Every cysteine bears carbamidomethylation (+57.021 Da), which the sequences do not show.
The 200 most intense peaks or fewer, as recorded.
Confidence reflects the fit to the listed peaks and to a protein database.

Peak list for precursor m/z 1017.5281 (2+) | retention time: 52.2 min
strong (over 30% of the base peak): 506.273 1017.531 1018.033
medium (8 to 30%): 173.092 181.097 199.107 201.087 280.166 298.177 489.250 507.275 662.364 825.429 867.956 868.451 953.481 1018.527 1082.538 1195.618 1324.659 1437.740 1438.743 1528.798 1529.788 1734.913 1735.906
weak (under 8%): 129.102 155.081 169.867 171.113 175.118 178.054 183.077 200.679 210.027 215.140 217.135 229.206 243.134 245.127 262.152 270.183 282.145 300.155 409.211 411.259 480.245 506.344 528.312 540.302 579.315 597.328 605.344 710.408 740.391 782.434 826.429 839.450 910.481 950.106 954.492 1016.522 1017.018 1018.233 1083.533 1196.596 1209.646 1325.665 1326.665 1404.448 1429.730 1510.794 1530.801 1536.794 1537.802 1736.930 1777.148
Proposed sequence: EAVPTVLELEQYGVPFSR
Certainty: 99%
Other candidates: none found
Modifications: none; Error: -2.6 ppm; Matched intensity: 89%; Source protein: Succinate dehydrogenase [ubiquinone] flavoprotein subunit, mitochondrial (sdhA, Q9U3X4); Protein positions: 123-140; Organism: Dictyostelium discoideum; Neutral mass: 2033.042 Da; Order not fixed by the main ion series: E1-A2, P4-T5, P15-F16
What each peak is: 506.273 y4 | 1017.531 prec^2 | 1018.033 prec^2+i | 1018.527 prec^2+2i | 1528.798 b14 | 1437.740 y12 | 201.087 b2 | 280.166 internal-VPT-H2O | 867.956 y15^2 | 662.364 y6 | 507.275 y4+i | 181.097 internal-PT-H2O | 1324.659 y11 | 298.177 internal-VPT | 825.429 y7 | 1082.538 y9 | 1195.618 y10 | 953.481 y8 | 199.107 internal-PT | 1438.743 y12+i | 1734.913 y15 | 1735.906 y15+i | 489.250 y4-NH3 | 173.092 a2 | 868.451 y15^2+i | 1325.665 y11+i | 605.344 y5 | 597.328 b6 | 1083.533 y9+i | 183.077 b2-H2O | 262.152 y2 | 175.118 y1 | 411.259 internal-PTVL | 540.302 internal-PTVLE | 243.134 internal-LE | 300.155 b3 | 1537.802 y13+i | 579.315 b6-H2O | 1209.646 b11 | 245.127 y2-NH3 | 1429.730 b13 | 171.113 internal-AV | 826.429 y7+i | 839.450 b8 | 480.245 b5-H2O | 1510.794 b14-H2O | 1326.665 y11+2i | 954.492 y8+i | 710.408 b7 | 1536.794 y13 | 215.140 internal-LE-CO | 282.145 b3-H2O

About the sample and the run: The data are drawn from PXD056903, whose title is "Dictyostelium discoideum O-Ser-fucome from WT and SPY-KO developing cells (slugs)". The sample was obtained from Dictyostelium discoideum. Anti-FOS antibody bead immunoprecipitation from CHAPS lysate, elution with methylfucoside in urea, reduction, alkylation, LysC/trypsin digestion, C18 cleanup; nanoLC 75 min gradient, Q Exactive Plus, stepped HCD, top 20. The digesting enzyme was trypsin. Instrument: Q Exactive Plus, HCD.